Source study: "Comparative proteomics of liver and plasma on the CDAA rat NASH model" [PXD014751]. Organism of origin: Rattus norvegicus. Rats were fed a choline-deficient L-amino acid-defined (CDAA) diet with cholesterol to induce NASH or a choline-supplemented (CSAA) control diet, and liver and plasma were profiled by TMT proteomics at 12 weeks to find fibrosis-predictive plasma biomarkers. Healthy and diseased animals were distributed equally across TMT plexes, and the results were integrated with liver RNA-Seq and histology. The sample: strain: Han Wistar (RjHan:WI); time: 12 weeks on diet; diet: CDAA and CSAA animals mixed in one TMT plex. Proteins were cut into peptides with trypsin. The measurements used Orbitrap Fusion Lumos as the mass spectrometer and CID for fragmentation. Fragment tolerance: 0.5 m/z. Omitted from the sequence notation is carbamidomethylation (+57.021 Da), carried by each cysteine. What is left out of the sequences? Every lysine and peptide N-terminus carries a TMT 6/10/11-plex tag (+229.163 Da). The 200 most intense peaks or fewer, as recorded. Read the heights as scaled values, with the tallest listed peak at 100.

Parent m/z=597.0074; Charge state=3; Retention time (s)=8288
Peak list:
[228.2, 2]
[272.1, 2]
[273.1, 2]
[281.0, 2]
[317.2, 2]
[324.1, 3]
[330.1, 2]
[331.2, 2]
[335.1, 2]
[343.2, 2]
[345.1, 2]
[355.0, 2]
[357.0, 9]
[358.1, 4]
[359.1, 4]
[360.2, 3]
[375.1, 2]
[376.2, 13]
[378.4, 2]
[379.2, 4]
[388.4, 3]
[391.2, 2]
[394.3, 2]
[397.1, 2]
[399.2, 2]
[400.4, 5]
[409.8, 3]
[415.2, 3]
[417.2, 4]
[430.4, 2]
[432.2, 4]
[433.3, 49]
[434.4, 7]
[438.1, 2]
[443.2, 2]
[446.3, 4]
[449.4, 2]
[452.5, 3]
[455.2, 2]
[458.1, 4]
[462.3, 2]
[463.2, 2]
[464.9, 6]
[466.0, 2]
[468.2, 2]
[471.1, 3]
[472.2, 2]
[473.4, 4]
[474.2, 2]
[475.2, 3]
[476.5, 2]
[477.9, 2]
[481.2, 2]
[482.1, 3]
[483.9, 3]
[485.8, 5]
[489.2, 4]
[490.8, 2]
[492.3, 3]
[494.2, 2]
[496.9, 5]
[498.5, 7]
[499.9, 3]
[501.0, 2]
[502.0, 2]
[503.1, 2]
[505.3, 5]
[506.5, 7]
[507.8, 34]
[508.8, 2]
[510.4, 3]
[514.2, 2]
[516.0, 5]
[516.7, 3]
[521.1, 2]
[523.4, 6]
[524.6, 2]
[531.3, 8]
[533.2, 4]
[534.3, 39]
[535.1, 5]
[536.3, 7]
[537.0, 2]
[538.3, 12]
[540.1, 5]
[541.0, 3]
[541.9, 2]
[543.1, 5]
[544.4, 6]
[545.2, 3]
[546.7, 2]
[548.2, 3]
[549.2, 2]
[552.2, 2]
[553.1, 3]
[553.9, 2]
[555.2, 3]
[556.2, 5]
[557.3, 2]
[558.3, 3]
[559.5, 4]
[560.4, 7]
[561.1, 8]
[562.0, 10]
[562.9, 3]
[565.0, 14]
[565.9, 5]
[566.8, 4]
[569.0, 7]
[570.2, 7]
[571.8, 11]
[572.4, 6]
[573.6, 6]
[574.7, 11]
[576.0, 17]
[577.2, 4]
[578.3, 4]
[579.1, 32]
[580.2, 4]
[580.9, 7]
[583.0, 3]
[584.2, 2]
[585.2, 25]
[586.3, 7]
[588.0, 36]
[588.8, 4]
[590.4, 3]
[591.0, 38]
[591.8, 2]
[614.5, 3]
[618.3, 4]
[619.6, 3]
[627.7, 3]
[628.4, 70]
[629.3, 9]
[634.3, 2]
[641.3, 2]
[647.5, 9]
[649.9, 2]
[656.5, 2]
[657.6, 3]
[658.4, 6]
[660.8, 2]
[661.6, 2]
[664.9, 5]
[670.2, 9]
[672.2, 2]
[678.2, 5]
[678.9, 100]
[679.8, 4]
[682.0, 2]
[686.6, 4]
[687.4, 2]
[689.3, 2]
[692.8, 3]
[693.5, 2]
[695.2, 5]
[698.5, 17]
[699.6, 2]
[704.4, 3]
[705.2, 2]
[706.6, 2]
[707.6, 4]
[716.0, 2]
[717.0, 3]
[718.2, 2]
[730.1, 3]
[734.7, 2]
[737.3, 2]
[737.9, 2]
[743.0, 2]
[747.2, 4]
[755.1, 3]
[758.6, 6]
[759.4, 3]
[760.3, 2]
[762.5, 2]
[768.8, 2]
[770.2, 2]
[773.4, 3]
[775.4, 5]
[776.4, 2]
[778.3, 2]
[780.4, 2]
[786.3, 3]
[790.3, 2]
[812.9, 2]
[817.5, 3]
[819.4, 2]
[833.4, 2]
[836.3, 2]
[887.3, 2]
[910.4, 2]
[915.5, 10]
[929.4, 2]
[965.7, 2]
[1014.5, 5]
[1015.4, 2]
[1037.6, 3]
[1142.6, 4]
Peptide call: LEGEGAEVQLTGK 99%
Modified residues: only the fixed ones; Precursor error: -1.7 ppm; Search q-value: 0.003; Species: Rattus norvegicus; Neutral mass: 1788.000 Da
Fragment ions:
- 376.2: y1
- 433.3: y2
- 534.3: y3
- 647.5: y4
- 775.4: y5
- 343.2: b1
- 786.3: b6
- 915.5: b7
- 1014.5: b8
- 507.8: b8++
- 1142.6: b9
- 571.8: b9++
- 628.4: b10++
- 678.9: b11++
- 698.5: b12-H2O++
- 591.0: precursor-H2O+++
- 434.4: y2 13C
- 535.1: y3 13C
- 776.4: y5 13C
- 1015.4: b8 13C